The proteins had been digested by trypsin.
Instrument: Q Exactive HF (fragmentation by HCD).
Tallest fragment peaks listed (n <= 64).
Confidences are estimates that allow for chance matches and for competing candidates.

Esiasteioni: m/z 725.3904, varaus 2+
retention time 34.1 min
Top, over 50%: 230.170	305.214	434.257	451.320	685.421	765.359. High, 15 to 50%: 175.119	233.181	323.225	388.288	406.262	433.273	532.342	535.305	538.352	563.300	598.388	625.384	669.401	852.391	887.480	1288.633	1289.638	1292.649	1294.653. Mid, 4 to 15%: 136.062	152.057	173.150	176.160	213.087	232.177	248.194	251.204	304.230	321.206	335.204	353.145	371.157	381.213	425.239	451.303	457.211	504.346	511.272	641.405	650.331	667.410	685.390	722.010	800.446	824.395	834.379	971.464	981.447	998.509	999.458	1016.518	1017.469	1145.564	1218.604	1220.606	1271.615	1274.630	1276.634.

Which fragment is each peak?
ion	m/z
y1 +K(+304.21)	451.320
y2 +F	598.388
y3 +S	685.421
y4 +D	800.446
y5 +S	887.480
y6 +E	1016.518
b1 +(+304.21)-E	434.257
b2 +E	563.300
b3 +S	650.331
b4 +D	765.359
b5 +S	852.391
b6 +F	999.458
y3-H2O	667.410
y6-H2O	998.509
b5-H2O	834.379
b6-H2O	981.447
a1	406.262
a2	535.305
a5	824.395
a6	971.464
intact tag	305.214

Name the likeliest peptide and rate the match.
{"(+304.21)-EESDSFK(+304.21)": "almost certain"}

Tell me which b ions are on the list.
b1, b2, b3, b4, b5 and b6.

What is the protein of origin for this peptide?
Remodeling and spacing factor 1 (Rsf1, E9PWW9), residues 315 to 321.